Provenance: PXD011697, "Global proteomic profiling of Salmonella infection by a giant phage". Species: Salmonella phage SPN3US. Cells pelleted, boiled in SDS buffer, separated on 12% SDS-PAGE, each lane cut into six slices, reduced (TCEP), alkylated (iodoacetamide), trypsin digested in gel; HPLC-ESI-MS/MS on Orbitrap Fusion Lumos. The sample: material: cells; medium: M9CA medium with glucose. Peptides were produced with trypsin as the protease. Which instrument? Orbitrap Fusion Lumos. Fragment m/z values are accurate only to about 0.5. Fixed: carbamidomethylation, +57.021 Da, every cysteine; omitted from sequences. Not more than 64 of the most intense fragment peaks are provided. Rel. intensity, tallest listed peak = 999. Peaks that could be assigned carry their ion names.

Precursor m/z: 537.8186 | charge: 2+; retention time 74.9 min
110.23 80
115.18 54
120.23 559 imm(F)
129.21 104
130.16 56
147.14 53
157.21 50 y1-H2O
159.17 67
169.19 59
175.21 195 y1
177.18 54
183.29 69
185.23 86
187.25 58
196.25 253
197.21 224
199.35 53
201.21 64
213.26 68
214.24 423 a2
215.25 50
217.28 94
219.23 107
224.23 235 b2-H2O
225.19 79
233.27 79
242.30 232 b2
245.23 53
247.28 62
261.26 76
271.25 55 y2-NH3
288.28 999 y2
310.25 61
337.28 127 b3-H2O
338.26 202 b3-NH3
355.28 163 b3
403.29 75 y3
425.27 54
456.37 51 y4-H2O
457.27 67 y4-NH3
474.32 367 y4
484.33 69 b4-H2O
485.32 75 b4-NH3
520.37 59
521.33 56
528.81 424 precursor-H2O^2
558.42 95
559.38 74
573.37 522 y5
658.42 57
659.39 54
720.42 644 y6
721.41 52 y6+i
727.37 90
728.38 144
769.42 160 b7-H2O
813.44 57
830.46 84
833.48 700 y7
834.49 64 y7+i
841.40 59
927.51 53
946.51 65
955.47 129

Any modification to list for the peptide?
Negative.

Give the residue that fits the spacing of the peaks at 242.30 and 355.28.
Measured gap 112.98 versus residue mass 113.08: a match to leucine or isoleucine (L/I).

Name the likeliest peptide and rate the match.
QLLFVADLR
Est. probability: 0.99

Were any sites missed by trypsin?
The peptide contains none.

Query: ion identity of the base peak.
For m/z 288.28, the assignment is y2: the last 2 residues (LR), charge 1+.